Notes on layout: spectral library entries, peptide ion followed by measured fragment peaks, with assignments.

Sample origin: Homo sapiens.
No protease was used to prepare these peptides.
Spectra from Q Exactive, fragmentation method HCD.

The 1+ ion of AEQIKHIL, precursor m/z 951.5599
mz = 76.598 intensity = 0.04
mz = 84.081 intensity = 0.04 id = immonium K-NH3
mz = 86.097 intensity = 0.05 id = immonium L/I
mz = 91.165 intensity = 0.04
mz = 97.073 intensity = 0.04
mz = 101.072 intensity = 0.09 id = immonium Q
mz = 105.723 intensity = 0.05
mz = 105.731 intensity = 0.08
mz = 110.072 intensity = 0.03 id = immonium H
mz = 129.102 intensity = 0.12
mz = 147.102 intensity = 0.04
mz = 201.088 intensity = 0.04 id = b2+
mz = 223.156 intensity = 0.04 id = internal HI-CO
mz = 231.123 intensity = 0.11
mz = 242.150 intensity = 0.03 id = internal QI
mz = 242.186 intensity = 0.08 id = internal IK
mz = 251.150 intensity = 0.13 id = internal HI
mz = 329.145 intensity = 0.55 id = b3+
mz = 370.247 intensity = 0.04 id = internal QIK
mz = 379.246 intensity = 0.08 id = internal IKH
mz = 382.245 intensity = 0.42 id = y3+
mz = 414.235 intensity = 0.09 id = a4+
mz = 442.230 intensity = 0.32 id = b4+
mz = 492.333 intensity = 0.03 id = y4-H2O+
mz = 510.341 intensity = 0.26 id = y4+
mz = 535.805 intensity = 0.04
mz = 570.327 intensity = 0.07 id = b5+
mz = 623.422 intensity = 0.07 id = y5+
mz = 663.392 intensity = 0.05
mz = 679.392 intensity = 0.04 id = a6+
mz = 689.372 intensity = 0.99 id = b6-H2O+
mz = 707.382 intensity = 0.16 id = b6+
mz = 751.486 intensity = 0.05 id = y6+
mz = 765.351 intensity = 0.03
mz = 792.474 intensity = 0.14 id = a7+
mz = 802.459 intensity = 0.04 id = b7-H2O+
mz = 803.451 intensity = 0.03
mz = 820.467 intensity = 1.00 id = b7+
mz = 834.466 intensity = 0.03
mz = 933.550 intensity = 0.08 id = prec-H2O+
Reliability: 99%

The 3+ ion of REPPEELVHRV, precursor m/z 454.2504
mz = 102.055 intensity = 0.45 id = immonium E
mz = 104.071 intensity = 0.23
mz = 110.072 intensity = 0.23 id = immonium H
mz = 120.081 intensity = 0.14
mz = 122.081 intensity = 0.25
mz = 129.102 intensity = 0.46
mz = 132.102 intensity = 0.91
mz = 136.076 intensity = 0.17
mz = 141.066 intensity = 0.18
mz = 143.118 intensity = 0.23
mz = 159.077 intensity = 0.35
mz = 173.092 intensity = 0.25
mz = 187.071 intensity = 0.42
mz = 189.123 intensity = 0.68
mz = 201.087 intensity = 0.20
mz = 206.126 intensity = 0.19 id = y3++
mz = 255.661 intensity = 0.17 id = y4++
mz = 286.151 intensity = 0.31 id = b2+
mz = 311.669 intensity = 0.16
mz = 324.708 intensity = 0.19
mz = 332.711 intensity = 0.15
mz = 354.214 intensity = 0.33
mz = 383.204 intensity = 0.59 id = b3+
mz = 411.246 intensity = 1.00 id = y3+
mz = 510.315 intensity = 0.93 id = y4+
mz = 600.772 intensity = 0.26
mz = 605.766 intensity = 0.15
mz = 606.261 intensity = 0.17
mz = 609.299 intensity = 0.62 id = b5+
mz = 614.770 intensity = 0.17
mz = 622.332 intensity = 0.32 id = b10++
mz = 623.404 intensity = 0.46 id = y5+
mz = 648.410 intensity = 0.18
mz = 707.421 intensity = 0.14
mz = 719.337 intensity = 0.19
mz = 721.395 intensity = 0.29
mz = 738.342 intensity = 0.98 id = b6+
mz = 752.442 intensity = 0.27 id = y6+
mz = 776.361 intensity = 0.17
mz = 851.425 intensity = 0.32 id = b7+
Reliability: 99%

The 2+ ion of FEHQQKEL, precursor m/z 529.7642
mz = 84.081 intensity = 0.34 id = immonium K-NH3
mz = 86.097 intensity = 0.30 id = immonium L/I
mz = 102.055 intensity = 0.06 id = immonium E
mz = 104.071 intensity = 0.23
mz = 110.072 intensity = 0.15 id = immonium H
mz = 120.081 intensity = 0.10 id = immonium F
mz = 122.081 intensity = 0.21
mz = 129.102 intensity = 0.59
mz = 132.102 intensity = 0.08 id = y1+
mz = 166.053 intensity = 0.05
mz = 173.092 intensity = 0.06
mz = 187.108 intensity = 0.07
mz = 205.118 intensity = 0.05
mz = 215.139 intensity = 0.05
mz = 240.134 intensity = 0.08
mz = 243.134 intensity = 0.14 id = y2-H2O+
mz = 249.124 intensity = 0.07 id = a2+
mz = 267.108 intensity = 0.05
mz = 391.712 intensity = 0.14 id = y6++
mz = 398.251 intensity = 0.05
mz = 404.258 intensity = 0.07
mz = 408.223 intensity = 0.66
mz = 414.178 intensity = 0.05 id = b3+
mz = 418.256 intensity = 0.14
mz = 456.269 intensity = 0.12
mz = 459.774 intensity = 0.06
mz = 461.771 intensity = 0.08
mz = 464.220 intensity = 0.14 id = b7++
mz = 470.778 intensity = 0.12
mz = 473.235 intensity = 0.08
mz = 477.785 intensity = 0.12
mz = 511.304 intensity = 0.08
mz = 512.311 intensity = 0.15
mz = 520.312 intensity = 1.00
mz = 670.287 intensity = 0.05
mz = 697.423 intensity = 0.08
mz = 710.398 intensity = 0.06
mz = 782.416 intensity = 0.06 id = y6+
mz = 808.457 intensity = 0.12
mz = 838.490 intensity = 0.05
Reliability: 90%

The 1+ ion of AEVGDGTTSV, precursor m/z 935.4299
mz = 72.081 intensity = 0.26 id = immonium V
mz = 129.102 intensity = 0.31
mz = 201.087 intensity = 0.61 id = b2+
mz = 272.124 intensity = 0.48 id = internal VGD
mz = 300.155 intensity = 0.34 id = b3+
mz = 306.165 intensity = 0.39 id = y3+
mz = 313.116 intensity = 0.23
mz = 329.145 intensity = 0.25 id = internal VGDG
mz = 363.133 intensity = 0.69
mz = 396.151 intensity = 0.24
mz = 412.187 intensity = 0.31
mz = 414.161 intensity = 0.53
mz = 432.172 intensity = 0.29
mz = 454.194 intensity = 0.24 id = b5-H2O+
mz = 472.204 intensity = 0.45 id = b5+
mz = 495.219 intensity = 0.20
mz = 501.197 intensity = 0.21
mz = 519.219 intensity = 0.33
mz = 529.224 intensity = 0.26 id = b6+
mz = 561.348 intensity = 0.25
mz = 582.253 intensity = 0.20
mz = 584.266 intensity = 0.20
mz = 594.254 intensity = 0.33
mz = 600.262 intensity = 0.52
mz = 602.279 intensity = 0.29 id = a7+
mz = 612.263 intensity = 0.91 id = b7-H2O+
mz = 618.273 intensity = 0.37 id = y7-H2O+
mz = 630.273 intensity = 0.72 id = b7+
mz = 636.282 intensity = 0.79 id = y7+
mz = 695.297 intensity = 0.54
mz = 699.332 intensity = 0.22
mz = 713.308 intensity = 0.89 id = b8-H2O+
mz = 717.345 intensity = 0.28 id = y8-H2O+
mz = 731.317 intensity = 0.37 id = b8+
mz = 735.349 intensity = 1.00 id = y8+
mz = 782.329 intensity = 0.46
mz = 800.342 intensity = 0.47 id = b9-H2O+
mz = 818.354 intensity = 0.29 id = b9+
mz = 899.409 intensity = 0.65
mz = 917.426 intensity = 0.60 id = prec-H2O+
Reliability: 99%